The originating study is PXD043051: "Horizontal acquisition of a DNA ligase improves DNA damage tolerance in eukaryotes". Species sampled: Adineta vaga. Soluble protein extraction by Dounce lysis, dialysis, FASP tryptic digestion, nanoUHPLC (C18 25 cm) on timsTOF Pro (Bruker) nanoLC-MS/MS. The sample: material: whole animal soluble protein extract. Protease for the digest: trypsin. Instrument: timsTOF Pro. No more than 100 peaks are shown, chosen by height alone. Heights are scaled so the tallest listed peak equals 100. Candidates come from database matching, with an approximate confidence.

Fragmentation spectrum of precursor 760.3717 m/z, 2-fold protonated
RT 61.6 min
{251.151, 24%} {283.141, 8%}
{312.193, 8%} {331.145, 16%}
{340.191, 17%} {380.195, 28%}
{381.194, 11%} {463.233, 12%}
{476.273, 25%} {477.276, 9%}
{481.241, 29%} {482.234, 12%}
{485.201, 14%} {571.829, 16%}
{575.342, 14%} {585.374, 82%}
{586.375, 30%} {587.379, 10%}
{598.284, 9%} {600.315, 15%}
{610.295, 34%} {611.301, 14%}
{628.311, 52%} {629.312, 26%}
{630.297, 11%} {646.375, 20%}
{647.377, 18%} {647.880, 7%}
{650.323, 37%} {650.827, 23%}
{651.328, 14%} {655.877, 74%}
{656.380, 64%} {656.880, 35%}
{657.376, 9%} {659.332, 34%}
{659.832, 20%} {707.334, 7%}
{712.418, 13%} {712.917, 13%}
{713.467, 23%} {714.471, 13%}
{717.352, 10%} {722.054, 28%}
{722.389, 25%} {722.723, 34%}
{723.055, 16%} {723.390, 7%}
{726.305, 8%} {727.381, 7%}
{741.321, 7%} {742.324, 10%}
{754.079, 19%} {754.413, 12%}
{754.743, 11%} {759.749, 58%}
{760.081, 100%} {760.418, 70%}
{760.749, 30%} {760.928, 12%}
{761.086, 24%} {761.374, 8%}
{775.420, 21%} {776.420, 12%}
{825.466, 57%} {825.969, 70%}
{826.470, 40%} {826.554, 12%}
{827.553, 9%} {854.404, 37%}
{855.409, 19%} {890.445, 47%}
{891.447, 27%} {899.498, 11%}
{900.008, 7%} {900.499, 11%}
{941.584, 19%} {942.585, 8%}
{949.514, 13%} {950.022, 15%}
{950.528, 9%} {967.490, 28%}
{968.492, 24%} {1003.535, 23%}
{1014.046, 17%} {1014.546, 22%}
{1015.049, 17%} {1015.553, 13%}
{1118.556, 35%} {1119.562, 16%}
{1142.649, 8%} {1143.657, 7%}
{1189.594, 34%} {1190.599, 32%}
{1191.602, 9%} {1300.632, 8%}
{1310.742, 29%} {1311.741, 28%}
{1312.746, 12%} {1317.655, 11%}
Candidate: AMQADLDEAVSELK [very high, 99%]
Formula: C63H106N16O25S; Calculated mass: 1518.7236 Da; Bond coverage: 9 of 13; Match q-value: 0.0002; Specificity: one end was not made by the enzyme; Stretches of unproven order: A1-M2, S11-K14
Peaks accounted for:
mz,ion
331.145,b3
476.273,y4
477.276,y4 isotope
575.342,y5
630.297,b6
646.375,y6
650.323,y12-H2O^2+
650.827,y12-H2O^2+ isotope
651.328,y12-H2O^2+ 2nd isotope
659.332,y12^2+
659.832,y12^2+ isotope
775.420,y7
776.420,y7 isotope
890.445,y8
891.447,y8 isotope
1003.535,y9
1118.556,y10
1119.562,y10 isotope
1189.594,y11
1190.599,y11 isotope
1191.602,y11 2nd isotope
1300.632,y12-NH3
1317.655,y12